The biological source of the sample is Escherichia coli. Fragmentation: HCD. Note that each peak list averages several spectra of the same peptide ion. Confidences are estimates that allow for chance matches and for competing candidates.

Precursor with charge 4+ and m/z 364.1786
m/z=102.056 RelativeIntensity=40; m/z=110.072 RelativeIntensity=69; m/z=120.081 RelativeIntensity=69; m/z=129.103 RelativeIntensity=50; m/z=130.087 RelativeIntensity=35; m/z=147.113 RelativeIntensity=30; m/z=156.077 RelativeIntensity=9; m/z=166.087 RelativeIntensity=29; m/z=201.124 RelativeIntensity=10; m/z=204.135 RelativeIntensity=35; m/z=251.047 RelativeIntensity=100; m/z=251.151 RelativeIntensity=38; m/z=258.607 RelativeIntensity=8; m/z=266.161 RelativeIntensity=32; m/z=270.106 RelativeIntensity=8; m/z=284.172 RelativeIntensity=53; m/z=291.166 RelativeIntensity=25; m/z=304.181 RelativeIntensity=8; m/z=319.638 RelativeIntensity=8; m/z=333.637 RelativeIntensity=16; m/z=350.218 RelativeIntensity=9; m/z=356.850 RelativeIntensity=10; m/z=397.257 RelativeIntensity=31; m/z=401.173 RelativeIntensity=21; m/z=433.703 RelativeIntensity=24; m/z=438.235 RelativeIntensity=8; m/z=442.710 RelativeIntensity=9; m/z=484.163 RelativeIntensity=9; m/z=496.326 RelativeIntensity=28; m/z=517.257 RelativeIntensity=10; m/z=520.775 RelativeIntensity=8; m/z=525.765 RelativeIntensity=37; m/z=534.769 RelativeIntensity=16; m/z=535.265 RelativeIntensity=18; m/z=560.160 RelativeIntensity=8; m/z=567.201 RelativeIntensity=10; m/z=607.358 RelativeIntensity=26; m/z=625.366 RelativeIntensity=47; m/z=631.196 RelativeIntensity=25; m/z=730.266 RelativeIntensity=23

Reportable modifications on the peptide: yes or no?
Yes, it is modified: oxidation on M2 and carbamidomethylation on C3.

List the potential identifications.
VM(ox)C(cam)HDAVEVLHK
Assignment confidence: almost certain
Alternatives: n/a

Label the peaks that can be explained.
102.056 = immonium E, 110.072 = immonium H, 129.103 = y1-H2O, 130.087 = y1-NH3, 147.113 = y1, 266.161 = y2-H2O, 284.172 = y2, 350.218 = internal-VLH, 397.257 = y3, 484.163 = internal-C(cam)HDA, 496.326 = y4, 560.160 = internal-M(ox)C(cam)HD, 607.358 = y5-H2O, 625.366 = y5, 730.266 = b6

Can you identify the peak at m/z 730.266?
At m/z 730.266: b6, corresponding to the first 6 residues (VMCHDA), charge 1+.

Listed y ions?
y1, y2, y3, y4 and y5.

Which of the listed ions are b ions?
b6.